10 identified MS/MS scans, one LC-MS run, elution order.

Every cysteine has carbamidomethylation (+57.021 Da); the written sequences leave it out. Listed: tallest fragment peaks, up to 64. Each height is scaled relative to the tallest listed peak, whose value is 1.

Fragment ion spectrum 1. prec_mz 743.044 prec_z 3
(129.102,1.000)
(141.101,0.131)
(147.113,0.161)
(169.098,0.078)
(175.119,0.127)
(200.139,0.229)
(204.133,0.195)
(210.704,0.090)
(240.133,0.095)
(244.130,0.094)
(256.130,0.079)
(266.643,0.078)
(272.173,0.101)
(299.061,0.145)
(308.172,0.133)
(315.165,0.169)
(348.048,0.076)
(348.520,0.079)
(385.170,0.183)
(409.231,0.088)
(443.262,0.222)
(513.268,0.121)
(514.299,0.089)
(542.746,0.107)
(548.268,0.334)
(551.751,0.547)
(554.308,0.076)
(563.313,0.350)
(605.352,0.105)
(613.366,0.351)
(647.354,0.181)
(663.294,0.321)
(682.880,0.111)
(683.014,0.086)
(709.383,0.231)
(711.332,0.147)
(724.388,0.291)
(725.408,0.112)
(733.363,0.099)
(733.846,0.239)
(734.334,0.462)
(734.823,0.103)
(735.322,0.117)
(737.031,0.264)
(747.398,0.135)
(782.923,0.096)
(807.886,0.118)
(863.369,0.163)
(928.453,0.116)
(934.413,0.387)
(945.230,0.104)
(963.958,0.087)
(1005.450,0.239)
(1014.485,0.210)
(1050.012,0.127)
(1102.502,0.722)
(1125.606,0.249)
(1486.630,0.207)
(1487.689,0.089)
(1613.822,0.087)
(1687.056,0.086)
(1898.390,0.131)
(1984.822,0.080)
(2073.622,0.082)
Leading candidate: KATAAAVKPSAEPAAEAN[Deamidated]GSAEGK (99%)
Mods: deamidation on N18; Calculated mass: 2226.1128 Da; Species: Marchantia polymorpha
Annotated peaks:
y1 +K 147.113
y2 +G 204.133
y6 548.268
y7 +N[Deamidated] 663.294
y8 +A 734.334
y9 +E 863.369
y10 +A 934.413
y11 +A 1005.450
y12 +P 1102.502
y12++ 551.751
y17++ 807.886
y20++ +AAV 928.453
y21++ +A 963.958
y22++ +T 1014.485
y23++ +A 1050.012
b2 +KA 200.139
b5 +TAA 443.262
b6 +A 514.299
b7 +V 613.366
b12 1125.606
b12++ 563.313
b14++ +PA 647.354
b15++ +A 682.880
b16++ +E 747.398
b17++ +A 782.923
y1-H2O 129.102
y3-H2O 315.165
y12-H2O++ 542.746
y16-H2O++ 734.823
y16-NH3++ 735.322
b12-H2O++ 554.308
parent-H2O+++ 737.031
internal PA-CO 141.101
internal PA 169.098
internal PAA 240.133
internal ATA 244.130
internal PSA 256.130
internal PSAE 385.170

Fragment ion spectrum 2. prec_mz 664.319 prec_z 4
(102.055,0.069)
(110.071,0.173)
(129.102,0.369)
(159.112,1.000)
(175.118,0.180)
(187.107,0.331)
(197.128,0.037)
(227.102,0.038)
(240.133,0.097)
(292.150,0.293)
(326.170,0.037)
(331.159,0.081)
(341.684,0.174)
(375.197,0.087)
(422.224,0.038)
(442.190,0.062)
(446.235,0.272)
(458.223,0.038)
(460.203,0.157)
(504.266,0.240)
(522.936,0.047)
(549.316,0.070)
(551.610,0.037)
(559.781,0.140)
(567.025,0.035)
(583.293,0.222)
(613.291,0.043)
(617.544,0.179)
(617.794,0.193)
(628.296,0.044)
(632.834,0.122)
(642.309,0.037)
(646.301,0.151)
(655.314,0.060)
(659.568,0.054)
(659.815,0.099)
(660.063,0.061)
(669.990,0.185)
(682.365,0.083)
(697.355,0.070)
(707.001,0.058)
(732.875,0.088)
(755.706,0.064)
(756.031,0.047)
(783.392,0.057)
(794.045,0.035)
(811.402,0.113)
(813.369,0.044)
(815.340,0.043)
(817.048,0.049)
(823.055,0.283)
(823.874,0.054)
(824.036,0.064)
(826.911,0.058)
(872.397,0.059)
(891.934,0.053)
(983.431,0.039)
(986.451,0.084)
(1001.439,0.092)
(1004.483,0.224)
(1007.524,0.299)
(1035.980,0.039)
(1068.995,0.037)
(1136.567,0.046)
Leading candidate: SVSDKEPEESTAEKEPVEVHAAER picked at isotope +1 (99%)
Mods: none; Calculated mass: 2652.2515 Da
Annotated peaks:
y1 +R 175.118
y3 +AE 375.197
y4 +A 446.235
y5 +H 583.293
y5++ 292.150
y6 +V 682.365
y6++ 341.684
y7 +E 811.402
y9 +PV 1007.524
y9++ 504.266
y10 +E 1136.567
y11++ +K 632.834
y11+++ 422.224
y12++ +E 697.355
y13++ +A 732.875
y14++ +T 783.392
y15++ +S 826.911
y15+++ 551.610
y18++ +PEE 1004.483
y18+++ 669.990
y19++ +E 1068.995
y20+++ +K 755.706
y21+++ +D 794.045
y22+++ +S 823.055
y22++++ 617.544
y23++++ +V 642.309
b2 +SV 187.107
b6 646.301
b8 +PE 872.397
b9 +E 1001.439
b15++ 823.874
b18++ +PVE 986.451
b19++ +V 1035.980
y10-H2O++ 559.781
b6-H2O 628.296
b9-H2O 983.431
a2 159.112
parent-H2O++++ 659.568
parent-NH3++++ 659.815
internal PV 197.128
internal EP 227.102
internal EPV 326.170
internal SDK 331.159
internal AEKE 458.223
internal SDKE 460.203
imm. E 102.055
imm. H 110.071
y22++++ M+1 617.794
parent-NH3++++ M+1 660.063

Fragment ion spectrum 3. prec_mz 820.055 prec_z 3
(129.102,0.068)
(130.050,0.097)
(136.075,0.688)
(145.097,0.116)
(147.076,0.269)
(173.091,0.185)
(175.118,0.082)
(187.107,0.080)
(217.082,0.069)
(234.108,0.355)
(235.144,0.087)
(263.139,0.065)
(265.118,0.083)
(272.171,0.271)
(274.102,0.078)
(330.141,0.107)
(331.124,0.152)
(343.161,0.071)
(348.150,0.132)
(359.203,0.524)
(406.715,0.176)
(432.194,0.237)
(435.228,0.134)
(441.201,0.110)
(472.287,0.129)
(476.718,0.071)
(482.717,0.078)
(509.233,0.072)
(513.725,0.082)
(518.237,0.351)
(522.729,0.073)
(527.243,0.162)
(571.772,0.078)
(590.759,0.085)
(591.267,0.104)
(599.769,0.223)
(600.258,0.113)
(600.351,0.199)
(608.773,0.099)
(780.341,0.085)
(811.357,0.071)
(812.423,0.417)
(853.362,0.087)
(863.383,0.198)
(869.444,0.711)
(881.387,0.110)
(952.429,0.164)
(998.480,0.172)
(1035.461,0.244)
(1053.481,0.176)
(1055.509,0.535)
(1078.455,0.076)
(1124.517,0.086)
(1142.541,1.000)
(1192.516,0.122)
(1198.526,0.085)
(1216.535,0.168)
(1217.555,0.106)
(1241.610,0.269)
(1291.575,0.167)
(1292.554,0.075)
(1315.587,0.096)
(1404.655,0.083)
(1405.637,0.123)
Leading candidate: ATPGHTAGCVTYVSGEGPDQISPR picked at isotope +1 (99%)
Mods: only the fixed ones; Calculated mass: 2456.1390 Da
Annotated peaks:
y1 +R 175.118
y2 +P 272.171
y3 +S 359.203
y4 +I 472.287
y5 +Q 600.351
y7 +PD 812.423
y7++ 406.715
y8 +G 869.444
y8++ 435.228
y9 +E 998.480
y10 +G 1055.509
y11 +S 1142.541
y11++ 571.772
y12 +V 1241.610
b2 +AT 173.091
b9 853.362
b10 +V 952.429
b10++ 476.718
b11 +T 1053.481
b11++ 527.243
b12 +Y 1216.535
b12++ 608.773
b11-H2O 1035.461
b11-H2O++ 518.237
b12-H2O 1198.526
b12-H2O++ 599.769
a2 145.097
internal VS 187.107
internal YV-CO 235.144
internal YV 263.139
internal TY 265.118
internal SGE 274.102
internal SGEG 331.124
imm. Y 136.075

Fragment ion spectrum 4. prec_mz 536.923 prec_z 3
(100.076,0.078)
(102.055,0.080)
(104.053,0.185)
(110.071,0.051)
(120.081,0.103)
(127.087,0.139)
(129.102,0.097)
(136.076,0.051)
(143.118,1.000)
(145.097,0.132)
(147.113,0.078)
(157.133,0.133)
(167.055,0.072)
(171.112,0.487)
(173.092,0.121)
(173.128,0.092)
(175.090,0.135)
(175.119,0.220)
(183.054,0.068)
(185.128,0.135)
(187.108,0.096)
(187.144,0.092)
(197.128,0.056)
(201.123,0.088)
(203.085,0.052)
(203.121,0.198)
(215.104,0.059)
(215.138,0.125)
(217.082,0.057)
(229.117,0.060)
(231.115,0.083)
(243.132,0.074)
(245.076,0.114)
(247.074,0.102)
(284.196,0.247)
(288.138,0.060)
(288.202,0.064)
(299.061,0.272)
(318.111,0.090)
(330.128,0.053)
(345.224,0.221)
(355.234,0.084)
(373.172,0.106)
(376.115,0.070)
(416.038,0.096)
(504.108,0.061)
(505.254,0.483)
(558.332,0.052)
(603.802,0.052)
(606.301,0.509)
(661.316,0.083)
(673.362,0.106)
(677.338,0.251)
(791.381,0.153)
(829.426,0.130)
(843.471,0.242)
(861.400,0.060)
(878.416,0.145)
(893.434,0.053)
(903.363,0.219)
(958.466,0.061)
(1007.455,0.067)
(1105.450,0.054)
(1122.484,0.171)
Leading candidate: GILAMDESNATCGLR picked at isotope +1 (99%)
Mods: only the fixed ones; Calculated mass: 1606.7443 Da; Species: Marchantia polymorpha
Annotated peaks:
y1 +R 175.119
y2 +L 288.202
y3 +G 345.224
y4 +C 505.254
y5 +T 606.301
y6 +A 677.338
y7 +N 791.381
y8 +S 878.416
y9 +E 1007.455
y10 +D 1122.484
b2 +GI 171.112
b3 +L 284.196
b4 +A 355.234
y10-NH3 1105.450
a2 143.118
internal AT-CO 145.097
internal LA-CO 157.133
internal AT 173.092
internal AM-CO 175.090
internal LA 185.128
internal AM 203.085
internal ES 217.082
internal DE 245.076
internal MD 247.074
internal AMD 318.111
internal MDE 376.115
imm. E 102.055
imm. M 104.053

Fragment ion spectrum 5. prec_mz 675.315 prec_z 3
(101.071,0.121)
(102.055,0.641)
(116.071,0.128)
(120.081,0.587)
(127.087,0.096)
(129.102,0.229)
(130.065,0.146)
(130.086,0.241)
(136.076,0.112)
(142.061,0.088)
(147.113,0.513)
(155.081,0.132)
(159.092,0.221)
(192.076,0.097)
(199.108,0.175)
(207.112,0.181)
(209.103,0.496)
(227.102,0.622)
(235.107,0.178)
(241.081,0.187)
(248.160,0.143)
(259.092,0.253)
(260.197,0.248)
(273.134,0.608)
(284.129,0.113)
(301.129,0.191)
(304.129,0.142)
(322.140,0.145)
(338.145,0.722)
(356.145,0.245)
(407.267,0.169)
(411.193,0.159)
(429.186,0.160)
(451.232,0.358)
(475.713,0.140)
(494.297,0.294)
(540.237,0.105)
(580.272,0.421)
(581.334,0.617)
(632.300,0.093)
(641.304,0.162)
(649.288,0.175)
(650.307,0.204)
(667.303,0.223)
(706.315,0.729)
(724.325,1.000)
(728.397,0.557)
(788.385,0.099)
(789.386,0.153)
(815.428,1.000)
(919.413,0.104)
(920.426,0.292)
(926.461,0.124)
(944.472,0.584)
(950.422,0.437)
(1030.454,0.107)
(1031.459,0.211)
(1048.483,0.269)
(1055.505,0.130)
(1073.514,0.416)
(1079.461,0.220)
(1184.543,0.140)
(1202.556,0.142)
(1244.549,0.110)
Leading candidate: AHEIESGPEEESFSSFIK picked at isotope +1 (99%)
Mods: none; Calculated mass: 2021.9218 Da
Annotated peaks:
y1 +K 147.113
y2 +I 260.197
y3 +F 407.267
y4 +S 494.297
y5 +S 581.334
y6 +F 728.397
y7 +S 815.428
y8 +E 944.472
y9 +E 1073.514
y10 +E 1202.556
y11++ +P 650.307
b2 +AH 209.103
b3 +E 338.145
b4 +I 451.232
b5 +E 580.272
b6 +S 667.303
b7 +G 724.325
b8++ +P 411.193
b9 +E 950.422
b9++ 475.713
b10 +E 1079.461
b10++ 540.237
y1-H2O 129.102
y1-NH3 130.086
y8-H2O 926.461
y9-H2O 1055.505
y10-H2O 1184.543
y11-H2O++ 641.304
b6-H2O 649.288
b7-H2O 706.315
internal GP-CO 127.087
internal GP 155.081
internal PE-CO 199.108
internal SF-CO 207.112
internal PE 227.102
internal SF 235.107
internal EE-H2O 241.081
internal EE 259.092
internal SFS-H2O 304.129
internal SFS 322.140
internal PEE 356.145
imm. E 102.055
imm. F 120.081

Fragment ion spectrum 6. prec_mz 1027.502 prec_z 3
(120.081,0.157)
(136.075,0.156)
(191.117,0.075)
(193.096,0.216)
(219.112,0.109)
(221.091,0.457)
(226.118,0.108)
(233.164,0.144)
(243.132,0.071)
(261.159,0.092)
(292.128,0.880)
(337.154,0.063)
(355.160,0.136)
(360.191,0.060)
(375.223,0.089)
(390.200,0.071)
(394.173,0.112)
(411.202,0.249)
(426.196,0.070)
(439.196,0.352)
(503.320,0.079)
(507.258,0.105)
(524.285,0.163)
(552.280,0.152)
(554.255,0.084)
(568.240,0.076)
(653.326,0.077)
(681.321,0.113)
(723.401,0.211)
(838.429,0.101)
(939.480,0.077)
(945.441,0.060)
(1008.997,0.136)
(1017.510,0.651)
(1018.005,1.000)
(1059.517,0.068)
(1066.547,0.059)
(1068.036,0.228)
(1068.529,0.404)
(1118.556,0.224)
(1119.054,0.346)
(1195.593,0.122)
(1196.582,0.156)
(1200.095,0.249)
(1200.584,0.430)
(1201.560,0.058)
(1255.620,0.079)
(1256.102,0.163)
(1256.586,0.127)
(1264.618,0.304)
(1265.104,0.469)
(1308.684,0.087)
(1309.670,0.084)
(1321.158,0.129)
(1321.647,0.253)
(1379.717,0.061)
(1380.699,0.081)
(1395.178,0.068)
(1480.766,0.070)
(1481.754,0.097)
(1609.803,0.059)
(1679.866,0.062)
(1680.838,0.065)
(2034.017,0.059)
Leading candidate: GYAFIEYTTPQEAQTAIEQTN[Deamidated]GYKLDK (85%)
Mods: deamidation on N21; Calculated mass: 3079.4662 Da; Species: Marchantia polymorpha
Annotated peaks:
y3 +LDK 375.223
y4 +K 503.320
y6 +GY 723.401
y7 +N[Deamidated] 838.429
y8 +T 939.480
y10 +EQ 1196.582
y11 +I 1309.670
y12 +A 1380.699
y13 +T 1481.754
y14 +Q 1609.803
y15 +A 1680.838
y18++ +PQE 1018.005
y19++ +T 1068.529
y20++ +T 1119.054
y21++ +Y 1200.584
y22++ +E 1265.104
y23++ +I 1321.647
y24++ +F 1395.178
b2 +GY 221.091
b3 +A 292.128
b4 +F 439.196
b5 +I 552.280
b6 +E 681.321
b8 +YT 945.441
y7-NH3++ 411.202
y18-H2O++ 1008.997
y19-H2O++ 1059.517
y22-H2O++ 1256.102
y22-NH3++ 1256.586
a2 193.096
a5 524.285
a6 653.326
internal AF-CO 191.117
internal AF 219.112
internal PQ 226.118
internal FI-CO 233.164
internal IE 243.132
internal FI 261.159
internal PQE 355.160
internal FIE 390.200
internal PQEA 426.196
internal PQEAQ 554.255
imm. F 120.081
imm. Y 136.075

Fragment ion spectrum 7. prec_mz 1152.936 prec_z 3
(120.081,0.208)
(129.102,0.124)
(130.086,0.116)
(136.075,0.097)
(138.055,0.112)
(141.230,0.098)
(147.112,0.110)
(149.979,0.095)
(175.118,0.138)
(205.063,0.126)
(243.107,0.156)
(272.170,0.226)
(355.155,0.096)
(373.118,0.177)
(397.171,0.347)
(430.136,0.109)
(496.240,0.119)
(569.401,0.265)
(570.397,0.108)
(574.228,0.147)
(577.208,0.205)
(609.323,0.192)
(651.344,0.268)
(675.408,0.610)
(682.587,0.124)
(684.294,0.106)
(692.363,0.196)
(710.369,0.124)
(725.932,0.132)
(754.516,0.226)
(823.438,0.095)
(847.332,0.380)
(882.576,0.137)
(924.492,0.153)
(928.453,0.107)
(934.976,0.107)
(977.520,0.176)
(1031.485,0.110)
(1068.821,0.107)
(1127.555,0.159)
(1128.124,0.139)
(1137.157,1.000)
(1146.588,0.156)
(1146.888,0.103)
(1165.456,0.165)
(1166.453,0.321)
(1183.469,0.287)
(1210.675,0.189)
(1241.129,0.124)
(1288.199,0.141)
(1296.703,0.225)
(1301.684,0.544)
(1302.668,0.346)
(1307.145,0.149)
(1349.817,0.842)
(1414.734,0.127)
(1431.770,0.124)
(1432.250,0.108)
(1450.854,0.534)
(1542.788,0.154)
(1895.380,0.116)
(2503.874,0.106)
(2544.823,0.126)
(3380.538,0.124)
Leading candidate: QNM[Oxidation]GFGNVGDFPPSDVLTLTPEQLQGKPVLLK picked at isotope +1 (90%)
Mods: oxidation on M3; Calculated mass: 3454.7806 Da; Species: Marchantia polymorpha
Annotated peaks:
y1 +K 147.112
y5 569.401
y7 +GK 754.516
y8 +Q 882.576
y12 1349.817
y12++ 675.408
y13 +T 1450.854
y13++ 725.932
y21++ 1137.157
y22++ +F 1210.675
y24++ +GD 1296.703
y27++ +GNV 1431.770
b2 +QN 243.107
b11 1183.469
y1-H2O 129.102
y1-NH3 130.086
y24-NH3++ 1288.199
b3-NH3 373.118
b4-NH3 430.136
b5-NH3 577.208
b8-NH3 847.332
b11-H2O 1165.456
b11-NH3 1166.453
parent-H2O+++ 1146.588
internal M[Oxidation]G 205.063
internal PPSD 397.171
internal PPSDV 496.240
internal PPSDVL 609.323
imm. F 120.081

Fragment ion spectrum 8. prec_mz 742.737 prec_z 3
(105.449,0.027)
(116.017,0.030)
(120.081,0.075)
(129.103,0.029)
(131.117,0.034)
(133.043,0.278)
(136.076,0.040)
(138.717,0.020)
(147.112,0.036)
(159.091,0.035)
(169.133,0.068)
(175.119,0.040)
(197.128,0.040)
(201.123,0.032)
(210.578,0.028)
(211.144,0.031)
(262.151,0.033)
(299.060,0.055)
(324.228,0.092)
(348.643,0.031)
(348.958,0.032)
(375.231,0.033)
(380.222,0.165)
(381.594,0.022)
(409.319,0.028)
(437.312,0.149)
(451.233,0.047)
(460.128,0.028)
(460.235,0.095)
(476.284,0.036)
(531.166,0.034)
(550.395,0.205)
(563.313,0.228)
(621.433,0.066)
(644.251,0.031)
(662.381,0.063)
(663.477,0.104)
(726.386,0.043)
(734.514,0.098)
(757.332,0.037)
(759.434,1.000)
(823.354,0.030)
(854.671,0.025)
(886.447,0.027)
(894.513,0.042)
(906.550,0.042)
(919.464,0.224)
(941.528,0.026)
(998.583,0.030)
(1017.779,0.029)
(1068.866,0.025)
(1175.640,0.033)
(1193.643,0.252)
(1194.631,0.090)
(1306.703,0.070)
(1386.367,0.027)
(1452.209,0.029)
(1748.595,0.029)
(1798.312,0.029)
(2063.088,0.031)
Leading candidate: IPLLIIAGDGDDLCPVSTISR picked at isotope +1 (99%)
Mods: only the fixed ones; Calculated mass: 2224.1773 Da; Species: Marchantia polymorpha
Annotated peaks:
y1 +R 175.119
y2 +S 262.151
y3 +I 375.231
y4 +T 476.284
y5 +S 563.313
y6 +V 662.381
y7 +P 759.434
y7++ 380.222
y8 +C 919.464
y8++ 460.235
b2 +IP 211.144
b3 +L 324.228
b4 +L 437.312
b5 +I 550.395
b6 +I 663.477
b7 +A 734.514
b9 +GD 906.550
b12 +GDD 1193.643
b13 +L 1306.703
y8-H2O++ 451.233
b12-H2O 1175.640
a4 409.319
internal PV-CO 169.133
internal PV 197.128
internal IS 201.123
internal PLLIIA 621.433
imm. C(cam) 133.043

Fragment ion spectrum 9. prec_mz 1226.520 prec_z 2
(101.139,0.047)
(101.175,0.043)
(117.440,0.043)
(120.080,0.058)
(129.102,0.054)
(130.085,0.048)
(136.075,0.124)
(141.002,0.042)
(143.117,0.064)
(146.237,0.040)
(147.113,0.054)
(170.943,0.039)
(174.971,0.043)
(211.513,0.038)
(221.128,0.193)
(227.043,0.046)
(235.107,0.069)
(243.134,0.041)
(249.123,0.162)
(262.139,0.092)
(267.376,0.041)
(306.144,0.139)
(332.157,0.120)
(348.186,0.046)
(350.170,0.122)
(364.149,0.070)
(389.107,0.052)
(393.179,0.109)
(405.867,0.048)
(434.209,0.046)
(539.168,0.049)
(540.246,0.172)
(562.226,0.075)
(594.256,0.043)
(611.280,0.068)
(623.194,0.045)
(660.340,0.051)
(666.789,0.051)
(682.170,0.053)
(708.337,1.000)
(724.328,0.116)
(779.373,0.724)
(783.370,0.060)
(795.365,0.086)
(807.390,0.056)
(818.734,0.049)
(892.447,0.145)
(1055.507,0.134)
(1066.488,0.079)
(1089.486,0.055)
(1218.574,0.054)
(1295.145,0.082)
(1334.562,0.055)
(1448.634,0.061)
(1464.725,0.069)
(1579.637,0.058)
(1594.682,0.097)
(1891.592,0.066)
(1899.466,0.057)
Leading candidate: TFTFDNMM[Oxidation]NDYYIAPAFMDK picked at isotope +1 (85%)
Mods: oxidation on M8; Calculated mass: 2450.0269 Da
Annotated peaks:
y1 +K 147.113
y2 +D 262.139
y3 +M 393.179
y4 +F 540.246
y5 +A 611.280
y6 +P 708.337
y7 +A 779.373
y8 +I 892.447
y9 +Y 1055.507
y10 +Y 1218.574
y12++ +ND 724.328
y13 +M[Oxidation] 1594.682
b2 +TF 249.123
b3 +T 350.170
y1-H2O 129.102
y1-NH3 130.085
b3-H2O 332.157
b5-H2O 594.256
a2 221.128
internal TFD 364.149
internal PAFMD 562.226
imm. F 120.080
imm. Y 136.075

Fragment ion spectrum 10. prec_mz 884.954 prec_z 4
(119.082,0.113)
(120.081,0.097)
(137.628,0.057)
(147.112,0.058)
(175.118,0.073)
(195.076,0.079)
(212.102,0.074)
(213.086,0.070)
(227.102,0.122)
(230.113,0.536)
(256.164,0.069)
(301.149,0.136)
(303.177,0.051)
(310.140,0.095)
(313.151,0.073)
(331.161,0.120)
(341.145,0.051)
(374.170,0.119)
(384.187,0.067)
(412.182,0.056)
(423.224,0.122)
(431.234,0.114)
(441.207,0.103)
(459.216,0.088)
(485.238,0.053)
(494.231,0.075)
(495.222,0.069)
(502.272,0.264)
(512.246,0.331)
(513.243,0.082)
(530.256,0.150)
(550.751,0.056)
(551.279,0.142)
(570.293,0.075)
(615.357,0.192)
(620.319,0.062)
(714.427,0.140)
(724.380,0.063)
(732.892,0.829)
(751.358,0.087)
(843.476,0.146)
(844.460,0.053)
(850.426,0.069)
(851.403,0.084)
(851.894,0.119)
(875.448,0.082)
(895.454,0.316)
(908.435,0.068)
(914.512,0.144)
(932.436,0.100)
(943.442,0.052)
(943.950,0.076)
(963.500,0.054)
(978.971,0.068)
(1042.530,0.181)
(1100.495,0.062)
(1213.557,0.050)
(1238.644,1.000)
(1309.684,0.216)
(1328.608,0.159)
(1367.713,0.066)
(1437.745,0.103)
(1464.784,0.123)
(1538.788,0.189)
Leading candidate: ATSHPPPPAEDIDPEFLAALPPDIQAEVLAQQR picked at isotope +3 (99%)
Mods: none; Calculated mass: 3532.7838 Da
Annotated peaks:
y1 +R 175.118
y2 +Q 303.177
y3 +Q 431.234
y4 +A 502.272
y5 +L 615.357
y6 +V 714.427
y7 +E 843.476
y8 +A 914.512
y12 1367.713
y13 +P 1464.784
y13++ 732.892
b5 494.231
b11 1100.495
b11++ 550.751
b13 +ID 1328.608
b16++ +PEF 851.403
b18++ +LA 943.442
b19++ +A 978.971
y4-NH3 485.238
y13-NH3++ 724.380
internal LAA 256.164
internal PPD 310.140
internal PEF 374.170
internal LPPD 423.224
internal PPDIQ 551.279
imm. F 120.081
b18++ M+1 943.950

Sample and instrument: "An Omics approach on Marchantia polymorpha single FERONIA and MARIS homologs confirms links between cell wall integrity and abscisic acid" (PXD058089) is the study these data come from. The material is from Marchantia polymorpha. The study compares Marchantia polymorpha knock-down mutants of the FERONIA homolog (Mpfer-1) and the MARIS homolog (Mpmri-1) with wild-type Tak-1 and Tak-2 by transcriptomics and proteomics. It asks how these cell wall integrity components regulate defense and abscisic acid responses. Recorded for this sample: run type: fraction series; material: thallus with rhizoids; pooled conditions: Tak-1, Tak-2, Mpfer-1, Mpmri-1; extract: strong cation exchange fractionation; fraction: SCX fraction 7. The enzyme used for digestion was trypsin. Instrument: Q Exactive Plus, HCD.